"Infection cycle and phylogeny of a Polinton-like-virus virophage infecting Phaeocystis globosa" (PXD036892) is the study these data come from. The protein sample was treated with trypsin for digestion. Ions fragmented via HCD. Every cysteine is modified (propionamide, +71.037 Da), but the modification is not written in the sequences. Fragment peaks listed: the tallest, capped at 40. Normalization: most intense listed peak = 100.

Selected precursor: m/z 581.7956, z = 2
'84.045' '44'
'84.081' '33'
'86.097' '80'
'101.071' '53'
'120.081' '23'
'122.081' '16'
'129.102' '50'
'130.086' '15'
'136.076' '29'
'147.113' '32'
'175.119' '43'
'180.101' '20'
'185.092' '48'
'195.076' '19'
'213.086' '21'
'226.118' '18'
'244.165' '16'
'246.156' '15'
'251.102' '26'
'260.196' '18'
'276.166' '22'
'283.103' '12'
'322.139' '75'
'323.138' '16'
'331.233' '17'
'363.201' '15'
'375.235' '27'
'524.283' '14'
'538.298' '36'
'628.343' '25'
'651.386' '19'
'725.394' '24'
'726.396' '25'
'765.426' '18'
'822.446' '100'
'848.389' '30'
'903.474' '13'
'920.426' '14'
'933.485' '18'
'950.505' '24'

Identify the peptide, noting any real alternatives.
DPQGNLYVTR, 99%

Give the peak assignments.
84.045 is imm Q-NH3; 86.097 is imm L/I; 101.071 is imm Q; 136.076 is imm Y; 175.119 is y1; 185.092 is a2; 195.076 is b2-H2O; 213.086 is b2; 226.118 is internal PQ; 276.166 is y2; 323.138 is b3-H2O; 375.235 is y3; 524.283 is y9^2; 538.298 is y4; 651.386 is y5; 765.426 is y6; 822.446 is y7; 933.485 is y8-NH3; 950.505 is y8

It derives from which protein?
SMP-30/Gluconolactonase/LRE-like region domain-containing protein (PANT1444_LOCUS9791, A0A7S0EL02, Phaeocystis antarctica), residues 119 to 128.